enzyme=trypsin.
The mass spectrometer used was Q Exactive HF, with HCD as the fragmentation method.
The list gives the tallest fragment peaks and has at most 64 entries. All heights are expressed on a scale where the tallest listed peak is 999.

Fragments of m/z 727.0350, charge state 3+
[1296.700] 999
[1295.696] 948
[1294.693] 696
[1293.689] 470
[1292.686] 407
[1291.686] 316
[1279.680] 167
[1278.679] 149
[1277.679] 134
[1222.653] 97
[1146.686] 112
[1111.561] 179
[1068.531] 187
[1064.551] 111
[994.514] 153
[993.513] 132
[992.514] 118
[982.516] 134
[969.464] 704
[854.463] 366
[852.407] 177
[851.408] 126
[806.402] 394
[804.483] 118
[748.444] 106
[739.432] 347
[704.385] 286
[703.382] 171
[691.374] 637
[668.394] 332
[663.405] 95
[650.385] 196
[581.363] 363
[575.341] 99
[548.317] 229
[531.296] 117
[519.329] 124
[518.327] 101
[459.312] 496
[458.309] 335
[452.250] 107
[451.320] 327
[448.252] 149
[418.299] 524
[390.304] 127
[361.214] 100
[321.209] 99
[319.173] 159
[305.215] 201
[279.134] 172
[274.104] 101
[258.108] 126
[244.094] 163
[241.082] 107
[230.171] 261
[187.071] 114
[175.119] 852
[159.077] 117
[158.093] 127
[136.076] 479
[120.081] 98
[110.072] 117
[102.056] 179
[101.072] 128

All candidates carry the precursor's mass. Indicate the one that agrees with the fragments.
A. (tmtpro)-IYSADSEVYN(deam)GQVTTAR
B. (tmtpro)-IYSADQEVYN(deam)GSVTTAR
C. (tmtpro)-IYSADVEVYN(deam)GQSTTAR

B, sequence (tmtpro)-IYSADQEVYN(deam)GSVTTAR.

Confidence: very strong
Peak annotations: 175.12 = y1 | 448.25 = y4 | 691.37 = y7 | 806.40 = y8 | 969.46 = y9 | 1068.53 = y10 | 418.30 = b1 | 581.36 = b2 | 668.39 = b3 | 739.43 = b4 | 854.46 = b5 | 982.52 = b6 | 1111.56 = b7 | 158.09 = y1-NH3 | 650.39 = b3-H2O | 390.30 = a1 | 274.10 = int. SAD | 101.07 = Imm-Q | 102.06 = Imm-E | 136.08 = Imm-Y | 305.22 = tag ion